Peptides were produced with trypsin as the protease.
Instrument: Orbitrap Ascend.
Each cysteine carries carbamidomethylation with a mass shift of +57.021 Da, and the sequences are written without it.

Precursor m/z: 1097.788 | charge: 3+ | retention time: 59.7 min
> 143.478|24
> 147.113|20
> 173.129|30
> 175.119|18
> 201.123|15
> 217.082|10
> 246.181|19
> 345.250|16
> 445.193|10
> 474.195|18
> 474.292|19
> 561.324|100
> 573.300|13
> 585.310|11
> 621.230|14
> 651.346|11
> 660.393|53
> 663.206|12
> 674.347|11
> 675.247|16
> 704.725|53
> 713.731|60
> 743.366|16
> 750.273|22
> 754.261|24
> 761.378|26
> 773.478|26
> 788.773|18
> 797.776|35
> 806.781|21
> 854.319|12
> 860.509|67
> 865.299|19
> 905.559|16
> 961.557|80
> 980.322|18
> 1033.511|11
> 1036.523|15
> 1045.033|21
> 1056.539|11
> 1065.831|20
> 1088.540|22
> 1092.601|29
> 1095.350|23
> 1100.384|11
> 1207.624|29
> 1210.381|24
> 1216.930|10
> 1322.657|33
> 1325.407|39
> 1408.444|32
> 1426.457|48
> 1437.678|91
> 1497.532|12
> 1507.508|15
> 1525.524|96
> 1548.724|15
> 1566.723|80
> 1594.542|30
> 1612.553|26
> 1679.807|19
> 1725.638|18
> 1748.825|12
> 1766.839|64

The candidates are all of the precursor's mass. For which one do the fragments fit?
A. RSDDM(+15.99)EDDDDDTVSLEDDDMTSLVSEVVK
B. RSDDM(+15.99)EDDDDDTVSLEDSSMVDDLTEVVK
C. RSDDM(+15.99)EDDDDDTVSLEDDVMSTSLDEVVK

Answer: A
Ion types: b and y; matched: 33 for A, 25 for B and 26 for C.

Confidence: firm
Peak labels:
* 561.324 = y5+
* 1525.524 = b13+
* 1437.678 = y13+
* 961.557 = y9+
* 1566.723 = y14+
* 860.509 = y8+
* 1766.839 = y16+
* 713.731 = b12++
* 660.393 = y6+
* 704.725 = b12-H2O++
* 1426.457 = b12+
* 1325.407 = b11+
* 797.776 = b14-H2O++
* 1322.657 = y12+
* 1408.444 = b12-H2O+
* 1594.542 = b14-H2O+
* 173.129 = y3++
* 1207.624 = y11+
* 1092.601 = y10+
* 1612.553 = b14+
* 773.478 = y7+
* 1210.381 = b10+
* 754.261 = b13-H2O++
* 1095.350 = b9+
* 750.273 = b6+
* 806.781 = b14++
* 147.113 = y1+
* 246.181 = y2+
* 1679.807 = y15+
* 474.292 = y4+
* 865.299 = b7+
* 474.195 = b4+
* 1725.638 = b15+
* 980.322 = b8+
* 345.250 = y3+
* 201.123 = internal-TV
* 1507.508 = b13-H2O+
* 621.230 = b5+
* 1497.532 = a13+
* 1748.825 = y16-H2O+
* 854.319 = b15-H2O++
* 663.206 = b11++
* 1100.384 = b19++
* 445.193 = internal-SLED
* 217.082 = internal-DT